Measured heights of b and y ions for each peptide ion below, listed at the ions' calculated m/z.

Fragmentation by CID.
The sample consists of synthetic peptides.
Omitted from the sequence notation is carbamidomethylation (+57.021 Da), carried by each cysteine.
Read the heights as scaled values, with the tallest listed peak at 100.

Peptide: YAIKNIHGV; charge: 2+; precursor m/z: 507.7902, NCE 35
175.108|5 = y(2);
213.129|1 = y(4)^2+;
235.108|51 = b(2);
238.647|1 = b(4)^2+;
270.150|1 = y(5)^2+;
312.167|27 = y(3);
334.198|5 = y(6)^2+;
348.192|12 = b(3);
352.211|1 = b(6)^2+;
390.740|67 = y(7)^2+;
420.740|100 = b(7)^2+;
425.251|6 = y(4);
426.259|33 = y(8)^2+;
449.251|47 = b(8)^2+;
476.287|5 = b(4);
539.294|32 = y(5);
590.330|5 = b(5);
667.389|58 = y(6);
703.414|27 = b(6);
780.473|45 = y(7);
840.473|12 = b(7);
851.510|6 = y(8);
897.494|1 = b(8)

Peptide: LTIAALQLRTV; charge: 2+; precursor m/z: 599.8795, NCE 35
215.139|4 = b(2);
219.134|30 = y(2);
308.692|1 = y(5)^2+;
328.223|3 = b(3);
365.235|1 = y(6)^2+;
375.235|38 = y(3);
399.260|9 = b(4);
400.753|1 = y(7)^2+;
436.272|1 = y(8)^2+;
470.297|14 = b(5);
488.319|45 = y(4);
490.816|55 = b(9)^2+;
492.814|17 = y(9)^2+;
541.340|86 = b(10)^2+;
543.338|1 = y(10)^2+;
583.381|15 = b(6);
616.378|37 = y(5);
711.440|23 = b(7);
729.462|34 = y(6);
800.499|29 = y(7);
824.524|18 = b(8);
871.536|22 = y(8);
980.625|100 = b(9);
984.620|10 = y(9);
1081.673|6 = b(10);
1085.668|1 = y(10)

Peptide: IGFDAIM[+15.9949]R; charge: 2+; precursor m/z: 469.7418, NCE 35
171.113|20 = b(2);
175.119|8 = y(1);
253.641|1 = y(4)^2+;
311.155|1 = y(5)^2+;
318.181|14 = b(3);
322.154|27 = y(2);
384.689|100 = y(6)^2+;
413.200|8 = y(7)^2+;
433.208|36 = b(4);
435.238|48 = y(3);
504.245|15 = b(5);
506.276|58 = y(4);
617.329|7 = b(6);
621.302|91 = y(5);
764.365|8 = b(7);
768.371|75 = y(6);
825.392|92 = y(7)

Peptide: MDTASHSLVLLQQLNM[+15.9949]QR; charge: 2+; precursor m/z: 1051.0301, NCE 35
303.178|1 = y(2);
348.122|1 = b(3);
419.159|1 = b(4);
450.213|5 = y(3);
506.192|3 = b(5);
528.263|2 = b(10)^2+;
564.256|22 = y(4);
580.316|2 = y(9)^2+;
643.250|13 = b(6);
648.834|1 = b(12)^2+;
677.340|19 = y(5);
686.392|4 = y(11)^2+;
729.909|1 = y(12)^2+;
730.282|18 = b(7);
769.406|2 = b(14)^2+;
798.438|18 = y(13)^2+;
805.398|39 = y(6);
826.427|9 = b(15)^2+;
841.954|6 = y(14)^2+;
843.367|37 = b(8);
877.473|6 = y(15)^2+;
927.996|67 = y(16)^2+;
933.457|71 = y(7);
942.435|96 = b(9);
963.974|3 = b(17)^2+;
985.510|8 = y(17)^2+;
1055.519|17 = b(10);
1159.625|100 = y(9);
1168.603|50 = b(11);
1258.694|44 = y(10);
1296.662|29 = b(12);
1371.778|26 = y(11);
1424.720|17 = b(13);
1458.810|44 = y(12);
1537.804|24 = b(14);
1595.869|6 = y(13);
1651.847|11 = b(15);
1682.901|3 = y(14);
1753.938|1 = y(15);
1798.883|4 = b(16);
1854.985|1 = y(16);
1926.941|5 = b(17)

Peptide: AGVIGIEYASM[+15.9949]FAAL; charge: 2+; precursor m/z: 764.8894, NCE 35
228.134|5 = b(3);
274.176|2 = y(3);
341.218|23 = b(4);
398.240|15 = b(5);
421.245|17 = y(4);
511.324|98 = b(6);
568.280|16 = y(5);
640.366|62 = b(7);
655.312|96 = y(6);
726.349|30 = y(7);
803.430|40 = b(8);
874.467|100 = b(9);
889.412|52 = y(8);
961.499|19 = b(10);
1018.455|86 = y(9);
1108.534|58 = b(11);
1131.539|3 = y(10);
1188.561|35 = y(11);
1255.603|27 = b(12);
1301.645|10 = y(12);
1326.640|94 = b(13);
1397.677|19 = b(14);
1400.713|1 = y(13);
1457.734|1 = y(14)

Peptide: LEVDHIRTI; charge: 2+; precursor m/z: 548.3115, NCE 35
233.150|8 = y(2);
243.134|41 = b(2);
320.200|28 = y(5)^2+;
342.202|7 = b(3);
354.190|1 = b(6)^2+;
377.714|16 = y(6)^2+;
389.251|44 = y(3);
427.248|94 = y(7)^2+;
432.240|30 = b(7)^2+;
457.229|10 = b(4);
482.764|66 = b(8)^2+;
491.769|100 = y(8)^2+;
502.335|54 = y(4);
594.288|21 = b(5);
639.394|42 = y(5);
707.372|23 = b(6);
754.421|43 = y(6);
853.489|43 = y(7);
863.473|10 = b(7);
964.521|8 = b(8);
982.532|2 = y(8)

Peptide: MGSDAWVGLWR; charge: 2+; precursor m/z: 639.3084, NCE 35
189.069|1 = b(2);
276.101|2 = b(3);
361.198|18 = y(2);
391.128|10 = b(4);
444.248|8 = y(7)^2+;
462.165|9 = b(5);
474.282|6 = y(3);
501.761|1 = y(8)^2+;
531.304|59 = y(4);
545.277|4 = y(9)^2+;
630.372|100 = y(5);
648.245|5 = b(6);
747.313|20 = b(7);
804.334|3 = b(8);
816.452|42 = y(6);
887.489|22 = y(7);
917.419|9 = b(9);
1002.516|5 = y(8);
1089.548|5 = y(9);
1103.498|4 = b(10);
1146.569|6 = y(10)

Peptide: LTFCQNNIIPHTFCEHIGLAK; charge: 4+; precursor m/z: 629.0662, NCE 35
213.471|1 = y(6)^3+;
215.139|4 = b(2);
218.150|1 = y(2);
251.173|1 = y(5)^2+;
256.485|1 = y(7)^3+;
319.703|1 = y(6)^2+;
331.234|1 = y(3);
362.207|1 = b(3);
384.224|1 = y(7)^2+;
388.255|2 = y(4);
392.534|1 = y(10)^3+;
438.220|4 = y(11)^3+;
470.571|20 = y(12)^3+;
501.340|3 = y(5);
508.266|14 = y(13)^3+;
522.238|4 = b(4);
545.961|2 = y(14)^3+;
583.975|3 = y(15)^3+;
588.298|5 = y(10)^2+;
621.989|3 = y(16)^3+;
638.398|1 = y(6);
650.297|1 = b(5);
656.827|7 = y(11)^2+;
669.835|1 = b(11)^2+;
671.642|2 = b(16)^3+;
705.353|100 = y(12)^2+;
709.336|2 = b(17)^3+;
761.895|39 = y(13)^2+;
764.340|2 = b(6);
767.441|98 = y(7);
789.717|7 = b(20)^3+;
793.893|1 = b(13)^2+;
800.724|8 = y(20)^3+;
873.908|1 = b(14)^2+;
878.383|6 = b(7);
927.472|1 = y(8);
991.467|6 = b(8);
1006.959|1 = b(16)^2+;
1063.501|1 = b(17)^2+;
1104.551|1 = b(9);
1175.588|1 = y(10);
1200.583|1 = y(20)^2+;
1409.699|1 = y(12)

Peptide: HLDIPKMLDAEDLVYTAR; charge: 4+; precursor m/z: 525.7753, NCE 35
174.106|1 = y(3)^2+;
175.119|1 = y(1);
235.475|1 = b(6)^3+;
240.134|1 = b(4)^2+;
246.156|6 = y(2);
251.150|1 = b(2);
255.637|11 = y(4)^2+;
279.155|1 = b(7)^3+;
305.171|9 = y(5)^2+;
347.204|15 = y(3);
352.708|1 = b(6)^2+;
355.192|1 = b(9)^3+;
366.177|1 = b(3);
378.871|1 = b(10)^3+;
418.228|1 = b(7)^2+;
419.227|2 = y(7)^2+;
421.885|2 = b(11)^3+;
460.227|8 = b(12)^3+;
474.770|5 = b(8)^2+;
479.261|9 = b(4);
497.922|35 = b(13)^3+;
510.267|92 = y(4);
519.267|4 = y(9)^2+;
530.945|6 = b(14)^3+;
532.284|2 = b(9)^2+;
541.280|1 = y(14)^3+;
567.802|3 = b(10)^2+;
576.314|1 = b(5);
576.780|1 = y(10)^2+;
585.299|13 = b(15)^3+;
609.336|21 = y(5);
617.317|1 = y(16)^3+;
618.982|15 = b(16)^3+;
632.324|7 = b(11)^2+;
633.322|2 = y(11)^2+;
642.661|1 = b(17)^3+;
689.837|79 = b(12)^2+;
704.409|2 = b(6);
722.420|3 = y(6);
746.379|100 = b(13)^2+;
762.890|1 = y(13)^2+;
795.913|28 = b(14)^2+;
811.416|1 = y(14)^2+;
835.449|1 = b(7);
837.446|1 = y(7);
867.958|1 = y(15)^2+;
877.445|1 = b(15)^2+;
948.534|1 = b(8);
966.489|1 = y(8)

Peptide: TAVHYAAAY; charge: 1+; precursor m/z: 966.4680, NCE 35
324.155|1 = y(3);
395.193|1 = y(4);
409.219|6 = b(4);
558.256|1 = y(5);
572.283|20 = b(5);
643.320|25 = b(6);
695.315|13 = y(6);
714.357|53 = b(7);
785.394|100 = b(8);
794.383|3 = y(7);
865.420|1 = y(8)